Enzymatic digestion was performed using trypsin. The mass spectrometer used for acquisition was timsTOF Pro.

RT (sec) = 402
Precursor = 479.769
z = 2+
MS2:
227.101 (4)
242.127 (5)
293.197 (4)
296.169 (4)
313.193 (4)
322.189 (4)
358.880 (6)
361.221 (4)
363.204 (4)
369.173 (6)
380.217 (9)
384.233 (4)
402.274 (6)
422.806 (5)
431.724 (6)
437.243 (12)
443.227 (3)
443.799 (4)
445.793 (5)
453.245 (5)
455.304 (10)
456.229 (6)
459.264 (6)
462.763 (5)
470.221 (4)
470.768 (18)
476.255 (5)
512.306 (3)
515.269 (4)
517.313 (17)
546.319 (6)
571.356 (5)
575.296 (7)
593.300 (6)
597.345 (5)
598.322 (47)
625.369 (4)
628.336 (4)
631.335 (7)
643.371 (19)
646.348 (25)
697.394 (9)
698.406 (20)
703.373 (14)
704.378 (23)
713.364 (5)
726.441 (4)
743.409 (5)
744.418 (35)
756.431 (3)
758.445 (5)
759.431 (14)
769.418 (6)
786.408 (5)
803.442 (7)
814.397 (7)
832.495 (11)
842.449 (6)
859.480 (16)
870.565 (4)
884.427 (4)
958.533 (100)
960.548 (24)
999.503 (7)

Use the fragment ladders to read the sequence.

Charge 2+ and m/z 479.769 put the neutral mass of the precursor at 957.523 Da.

y series | from C-terminus | start H2O + H+ (19.018):
y? 361.221: +342.203 = an unread stretch
y? 476.255: +115.034 = D
y? 646.348: +170.093 = a mass that would fit A + V, or G + L/I
y? 703.373: +57.025 = G
y? 859.480: +156.107 = R
Step from the last y ion to MH+: 99.05 = V

b series from the N-terminal end, starting value H+ (1.007):
b? 313.193: +312.186 = possibly R + R
b? 384.233: +71.040 = A
b? 598.322: +214.089 = a mass that would fit D + V
b? 697.394: +99.072 = V
From the final b ion to the whole peptide (MH+ minus water): 243.13 = a mass that would fit D + K, or R + S

Given the precursor mass, the b ion at 384.233 and the y ion at 476.255 break bonds that are 99.05 apart: V

Putting the steps together: VRGAVDV[243.13]. This is not a full sequence.

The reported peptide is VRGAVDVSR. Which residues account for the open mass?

243.13: SR, 243.133 by calculation
Calculated mass 957.536 Da; observed 957.523 Da.

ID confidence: confident
Annotation: 296.169 b3-NH3; 313.193 b3; 361.221 y3; 384.233 b4; 470.768 precursor-H2O++; 476.255 y4; 598.322 b6; 628.336 y6-H2O; 646.348 y6; 697.394 b7; 703.373 y7; 842.449 y8-NH3; 859.480 y8; 958.533 precursor